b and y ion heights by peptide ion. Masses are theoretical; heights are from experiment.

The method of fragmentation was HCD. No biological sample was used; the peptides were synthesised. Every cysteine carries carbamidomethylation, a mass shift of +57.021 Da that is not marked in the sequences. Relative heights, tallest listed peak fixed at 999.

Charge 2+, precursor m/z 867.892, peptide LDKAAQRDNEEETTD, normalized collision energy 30
(229.118) 102 b2
(235.092) 359 y2
(336.140) 230 y3
(357.213) 77 b3
(428.250) 205 b4
(465.183) 77 y4
(499.287) 154 b5
(571.283) 102 b10^2
(635.805) 359 b11^2
(700.326) 999 b12^2
(750.850) 897 b13^2
(753.837) 435 y13^2
(801.374) 461 b14^2
(811.350) 77 y14^2
(898.474) 230 b8
(1108.439) 154 y9
(1141.560) 205 b10
(1236.497) 102 y10
(1270.602) 205 b11
(1307.535) 307 y11
(1378.572) 256 y12
(1399.645) 307 b12

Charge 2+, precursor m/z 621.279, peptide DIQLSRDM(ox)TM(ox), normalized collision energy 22
(166.053) 320 y1
(229.118) 360 b2
(267.101) 260 y2
(357.177) 779 b3
(414.136) 40 y3
(443.194) 10 y7^2
(470.261) 210 b4
(488.232) 10 b8^2
(507.223) 839 y8^2
(529.163) 70 y4
(538.756) 30 b9^2
(557.293) 60 b5
(563.765) 40 y9^2
(685.264) 210 y5
(713.394) 120 b6
(772.296) 999 y6
(828.421) 70 b7
(885.380) 999 y7
(975.456) 240 b8
(1013.439) 460 y8
(1076.504) 260 b9

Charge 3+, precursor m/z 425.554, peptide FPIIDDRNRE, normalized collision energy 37
(245.128) 40 b2
(287.656) 310 y4^2
(345.170) 999 y5^2
(402.683) 110 y6^2
(418.204) 80 y3
(459.225) 579 y7^2
(515.767) 879 y8^2
(564.301) 440 b9^2
(574.306) 30 y4

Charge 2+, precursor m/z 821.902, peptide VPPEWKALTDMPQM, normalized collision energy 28
(150.058) 20 y1
(197.128) 300 b2
(278.117) 50 y2
(294.181) 20 b3
(375.170) 929 y3
(506.210) 100 y4
(609.303) 30 b5
(634.821) 30 b11^2
(683.347) 40 b12^2
(722.285) 30 y6
(723.841) 80 y12^2
(747.376) 90 b13^2
(772.368) 999 y13^2
(808.435) 30 b7
(921.519) 70 b8
(1137.594) 60 b10
(1220.580) 20 y10
(1268.634) 410 b11
(1446.676) 400 y12

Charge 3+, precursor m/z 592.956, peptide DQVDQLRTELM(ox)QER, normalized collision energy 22
(244.093) 400 b2
(343.161) 80 b3
(346.673) 10 y5^2
(428.220) 10 b7^2
(432.220) 10 y3
(458.188) 10 b4
(539.769) 70 y8^2
(543.265) 20 b9^2
(579.255) 20 y4
(586.247) 10 b5
(596.311) 80 y9^2
(660.340) 90 y10^2
(692.340) 30 y5
(717.854) 639 y11^2
(767.388) 999 y12^2
(922.430) 10 y7

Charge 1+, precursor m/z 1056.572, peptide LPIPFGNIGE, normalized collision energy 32
(211.144) 190 b2
(318.166) 40 y3
(324.228) 50 b3
(421.281) 60 b4
(489.230) 50 y5
(568.349) 30 b5
(636.299) 30 y6
(733.352) 999 y7
(739.414) 150 b7
(846.436) 60 y8
(852.498) 100 b8
(943.488) 80 y9

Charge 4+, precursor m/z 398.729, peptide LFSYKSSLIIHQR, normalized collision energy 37
(175.119) 639 y1
(220.622) 270 y3^2
(261.160) 80 b2
(277.164) 80 y4^2
(303.178) 320 y2
(333.706) 50 y5^2
(440.236) 999 y3
(477.280) 40 y8^2
(541.327) 90 y9^2
(553.320) 919 y4
(666.405) 430 y5
(779.489) 120 y6
(813.414) 80 b7
(866.521) 200 y7
(953.553) 400 y8

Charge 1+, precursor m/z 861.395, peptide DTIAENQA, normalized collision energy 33
(217.082) 326 b2
(218.114) 408 y2
(330.166) 999 b3
(332.156) 652 y3
(401.203) 877 b4
(530.246) 387 b5

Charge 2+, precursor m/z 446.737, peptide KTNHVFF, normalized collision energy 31
(166.086) 420 y1
(241.130) 190 b4^2
(290.664) 190 b5^2
(313.155) 500 y2
(344.193) 40 b3
(364.198) 80 b6^2
(481.252) 999 b4
(549.282) 50 y4
(580.320) 539 b5
(727.389) 80 b6
(764.373) 40 y6

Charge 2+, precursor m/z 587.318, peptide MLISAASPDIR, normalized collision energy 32
(175.119) 60 y1
(245.132) 689 b2
(288.203) 549 y2
(358.216) 70 b3
(445.248) 20 b4
(500.283) 100 y4
(587.315) 280 y5
(658.352) 340 y6
(729.389) 310 y7
(816.421) 999 y8
(929.505) 450 y9
(1042.589) 40 y10

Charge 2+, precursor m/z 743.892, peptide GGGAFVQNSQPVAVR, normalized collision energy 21
(172.072) 10 b3
(175.119) 230 y1
(243.109) 110 b4
(274.187) 280 y2
(345.224) 340 y3
(390.177) 310 b5
(444.293) 30 y4
(489.246) 500 b6
(499.773) 50 y9^2
(541.346) 999 y5
(549.307) 40 y10^2
(617.304) 190 b7
(622.841) 180 y11^2
(658.359) 30 y12^2
(669.404) 170 y6
(686.870) 40 y13^2
(731.347) 90 b8
(756.436) 310 y7
(818.379) 80 b9
(870.479) 470 y8
(946.438) 320 b10
(998.538) 749 y9
(1097.606) 330 y10
(1142.559) 130 b12
(1213.596) 120 b13
(1244.675) 80 y11
(1312.664) 120 b14